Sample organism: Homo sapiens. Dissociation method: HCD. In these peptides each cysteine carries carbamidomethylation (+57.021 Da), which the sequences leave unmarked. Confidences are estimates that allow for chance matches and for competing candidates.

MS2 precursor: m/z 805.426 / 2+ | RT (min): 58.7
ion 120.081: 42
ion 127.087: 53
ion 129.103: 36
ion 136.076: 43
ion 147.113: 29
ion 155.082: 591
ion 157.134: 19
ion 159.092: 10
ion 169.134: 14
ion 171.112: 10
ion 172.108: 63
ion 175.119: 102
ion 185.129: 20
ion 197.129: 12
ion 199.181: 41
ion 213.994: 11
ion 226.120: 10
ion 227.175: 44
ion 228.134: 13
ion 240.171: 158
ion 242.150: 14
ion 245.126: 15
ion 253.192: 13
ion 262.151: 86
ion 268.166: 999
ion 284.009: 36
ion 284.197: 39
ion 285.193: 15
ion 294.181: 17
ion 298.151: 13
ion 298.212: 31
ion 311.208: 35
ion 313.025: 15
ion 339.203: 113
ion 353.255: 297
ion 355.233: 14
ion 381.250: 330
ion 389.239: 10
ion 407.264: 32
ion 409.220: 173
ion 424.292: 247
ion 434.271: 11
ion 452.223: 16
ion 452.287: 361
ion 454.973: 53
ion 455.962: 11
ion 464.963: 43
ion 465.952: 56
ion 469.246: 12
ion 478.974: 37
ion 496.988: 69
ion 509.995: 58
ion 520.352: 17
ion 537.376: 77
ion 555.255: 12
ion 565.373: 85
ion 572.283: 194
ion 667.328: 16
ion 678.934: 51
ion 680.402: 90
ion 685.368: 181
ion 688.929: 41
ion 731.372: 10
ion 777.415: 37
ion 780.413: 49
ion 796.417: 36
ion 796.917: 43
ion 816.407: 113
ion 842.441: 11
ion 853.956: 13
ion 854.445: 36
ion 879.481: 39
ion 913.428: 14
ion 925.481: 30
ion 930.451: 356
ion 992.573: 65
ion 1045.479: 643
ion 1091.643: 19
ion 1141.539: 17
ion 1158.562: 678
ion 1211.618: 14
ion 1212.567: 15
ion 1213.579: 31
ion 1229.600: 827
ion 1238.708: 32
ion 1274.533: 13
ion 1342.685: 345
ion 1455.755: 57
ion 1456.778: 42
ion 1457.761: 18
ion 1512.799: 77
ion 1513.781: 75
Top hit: PGLLALDNMLYFSR
Match probability: 99%
Molecular formula: C74H116N18O20S; Share of listed intensity explained: 83%; Source protein: Engulfment and cell motility protein 3 (ELMO3, Q96BJ8); Protein positions: 363-376; Taxon: Homo sapiens; Observed mass: 1608.837 Da
Peak assignments: {"F immonium": 120.081, "a2": 127.087, "Y immonium": 136.076, "b2": 155.082, "LA-28 internal": 157.134, "GL internal": 171.112, "y1": 175.119, "LA internal": 185.129, "LL-28 internal": 199.181, "LL internal": 227.175, "a3": 240.171, "y2-17": 245.126, "y2": 262.151, "b3": 268.166, "GLL internal": 284.197, "LLA internal": 298.212, "a4": 353.255, "GLLA internal": 355.233, "b4": 381.250, "y3": 409.220, "a5": 424.292, "b5": 452.287, "a6": 537.376, "y4-17": 555.255, "b6": 565.373, "y4": 572.283, "b7": 680.402, "y5": 685.368, "b8-17": 777.415, "parent-18^2": 796.417, "parent-17^2": 796.917, "y6": 816.407, "y7-17": 913.428, "b9": 925.481, "y7": 930.451, "y8": 1045.479, "y9-17": 1141.539, "y9": 1158.562, "y10-17": 1212.567, "y10": 1229.600, "y11": 1342.685, "y13": 1512.799}